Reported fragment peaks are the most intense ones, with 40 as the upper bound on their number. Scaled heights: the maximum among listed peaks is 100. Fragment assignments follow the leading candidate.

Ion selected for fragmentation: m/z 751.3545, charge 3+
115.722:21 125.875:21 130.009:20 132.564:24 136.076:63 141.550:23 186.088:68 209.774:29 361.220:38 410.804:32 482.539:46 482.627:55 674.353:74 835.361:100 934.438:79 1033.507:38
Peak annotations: [(361.220, "y2"), (674.353, "y5"), (835.361, "y6"), (934.438, "y7"), (1033.507, "y8"), (186.088, "b2"), (136.076, "Y immonium")]
Assignment: ANATVDGLEQGYVVC(+58.01)PSEK(+58.01)R
Conf.: 0.40
Alternatives: anything else - 0.60

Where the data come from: The material is from Homo sapiens. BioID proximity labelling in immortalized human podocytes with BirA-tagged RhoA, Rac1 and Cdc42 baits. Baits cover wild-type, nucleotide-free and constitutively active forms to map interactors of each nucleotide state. Experimental condition: material: immortalized podocytes, streptavidin pulldown. Proteins were cut into peptides with trypsin. Acquisition instrument: Orbitrap Fusion.